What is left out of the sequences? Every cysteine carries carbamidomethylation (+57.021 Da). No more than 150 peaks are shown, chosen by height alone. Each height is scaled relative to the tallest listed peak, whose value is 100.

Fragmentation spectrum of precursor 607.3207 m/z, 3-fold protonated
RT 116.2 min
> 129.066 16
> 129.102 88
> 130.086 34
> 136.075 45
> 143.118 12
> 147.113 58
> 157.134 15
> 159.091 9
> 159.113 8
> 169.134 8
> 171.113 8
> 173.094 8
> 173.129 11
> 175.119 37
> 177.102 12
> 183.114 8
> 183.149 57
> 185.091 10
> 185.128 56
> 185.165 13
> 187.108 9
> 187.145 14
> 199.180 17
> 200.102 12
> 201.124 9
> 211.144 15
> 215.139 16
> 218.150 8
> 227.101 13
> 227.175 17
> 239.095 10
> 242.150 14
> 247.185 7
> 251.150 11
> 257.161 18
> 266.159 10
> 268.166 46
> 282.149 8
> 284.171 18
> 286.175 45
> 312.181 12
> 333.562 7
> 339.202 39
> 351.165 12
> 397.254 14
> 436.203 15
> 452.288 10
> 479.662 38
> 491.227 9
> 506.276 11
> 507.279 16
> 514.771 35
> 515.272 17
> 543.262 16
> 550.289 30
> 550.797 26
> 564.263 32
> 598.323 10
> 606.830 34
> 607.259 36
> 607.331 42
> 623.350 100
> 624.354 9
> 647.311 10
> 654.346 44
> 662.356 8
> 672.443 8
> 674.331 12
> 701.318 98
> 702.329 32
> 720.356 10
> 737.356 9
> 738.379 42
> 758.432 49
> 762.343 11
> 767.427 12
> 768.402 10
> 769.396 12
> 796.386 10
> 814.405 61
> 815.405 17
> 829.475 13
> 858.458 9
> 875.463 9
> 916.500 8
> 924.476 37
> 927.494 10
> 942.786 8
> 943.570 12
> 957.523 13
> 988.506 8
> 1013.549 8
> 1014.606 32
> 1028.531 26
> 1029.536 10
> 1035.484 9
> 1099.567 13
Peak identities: 129.102 y1-H2O; 130.086 y1-NH3; 147.113 y1; 183.149 a2; 211.144 b2; 266.159 y2-H2O; 284.171 y2; 312.181 y5++; 339.202 b3; 397.254 y3; 452.288 b4; 623.350 y5; 624.354 y5 M+1; 654.346 b6; 738.379 y6; 767.427 b7; 924.476 y8
Peptide matches: {"PIQLSDLESVDPELHK": "99%"}
PTMs: none

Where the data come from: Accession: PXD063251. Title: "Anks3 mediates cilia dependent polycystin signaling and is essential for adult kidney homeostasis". The sample was obtained from Mus musculus. Sample details: strain: Pkd1 flox/flox; Pax8rtTA; TetOCre; material: primary kidney cell culture; extract: anti-Anks3 immunoprecipitate, 75 kDa gel band. The proteins underwent trypsin digestion. MS instrument: Q Exactive Plus.